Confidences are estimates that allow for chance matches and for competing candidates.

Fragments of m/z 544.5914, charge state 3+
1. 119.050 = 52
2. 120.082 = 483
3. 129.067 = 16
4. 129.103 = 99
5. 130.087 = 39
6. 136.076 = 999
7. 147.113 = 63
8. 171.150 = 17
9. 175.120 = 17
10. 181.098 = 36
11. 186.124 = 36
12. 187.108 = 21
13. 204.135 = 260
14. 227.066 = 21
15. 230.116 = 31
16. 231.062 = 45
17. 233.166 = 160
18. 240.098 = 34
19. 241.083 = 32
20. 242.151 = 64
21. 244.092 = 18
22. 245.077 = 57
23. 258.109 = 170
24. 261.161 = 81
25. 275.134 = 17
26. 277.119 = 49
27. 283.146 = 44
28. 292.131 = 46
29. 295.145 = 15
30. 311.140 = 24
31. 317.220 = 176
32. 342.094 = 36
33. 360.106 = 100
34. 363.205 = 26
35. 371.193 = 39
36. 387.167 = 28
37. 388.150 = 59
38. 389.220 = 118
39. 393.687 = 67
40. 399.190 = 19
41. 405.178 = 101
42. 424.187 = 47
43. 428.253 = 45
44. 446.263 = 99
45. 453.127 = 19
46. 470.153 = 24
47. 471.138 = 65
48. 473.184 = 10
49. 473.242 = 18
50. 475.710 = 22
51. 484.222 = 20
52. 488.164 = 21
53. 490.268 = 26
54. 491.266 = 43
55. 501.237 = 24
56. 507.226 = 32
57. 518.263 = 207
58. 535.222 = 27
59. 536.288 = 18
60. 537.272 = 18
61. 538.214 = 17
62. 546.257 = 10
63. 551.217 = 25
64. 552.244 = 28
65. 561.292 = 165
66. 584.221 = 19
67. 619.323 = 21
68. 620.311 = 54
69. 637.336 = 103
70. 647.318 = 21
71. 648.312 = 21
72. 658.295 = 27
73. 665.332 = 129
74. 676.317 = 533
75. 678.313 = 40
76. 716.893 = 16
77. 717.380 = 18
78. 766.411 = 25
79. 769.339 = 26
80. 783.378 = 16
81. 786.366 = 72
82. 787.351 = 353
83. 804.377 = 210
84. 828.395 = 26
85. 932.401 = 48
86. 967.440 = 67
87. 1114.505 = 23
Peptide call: FLQEFYQDDELGK (prob. 0.99)
Modifications: none; Chemical formula: C75H106N16O25; Calculated monoisotopic mass: 1630.7515 Da; Explained intensity: 85%; Order not fixed by the main ion series: F1-L2
Marked peaks:
y1: 147.113
y2: 204.135
y3: 317.220
y4: 446.263
y5: 561.292
y6: 676.317
y7: 804.377
y8: 967.440
y8++: 484.222
y9: 1114.505
b2: 261.161
b3: 389.220
b4: 518.263
b5: 665.332
b6: 828.395
y1-H2O: 129.103
y1-NH3: 130.087
y2-H2O: 186.124
y2-NH3: 187.108
y4-H2O: 428.253
y7-H2O: 786.366
y7-NH3: 787.351
y7-H2O++: 393.687
y8-NH3++: 475.710
b4-NH3: 501.237
b5-H2O: 647.318
a2: 233.166
a4: 490.268
a5: 637.336
int(DE-H2O): 227.066
int(QE-CO): 230.116
int(DD): 231.062
int(QE-H2O): 240.098
int(LQ): 242.151
int(QD): 244.092
int(DE): 245.077
int(QE): 258.109
int(EF): 277.119
int(FY-CO): 283.146
int(YQ): 292.131
int(FY): 311.140
int(DDE-H2O): 342.094
int(DDE): 360.106
int(LQE): 371.193
int(QEF-H2O): 387.167
int(QEF): 405.178
int(QDDE): 488.164
imm. F: 120.082
imm. Y: 136.076

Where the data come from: Sample species: Homo sapiens. The proteins were cleaved with trypsin. Fragmentation mode: HCD.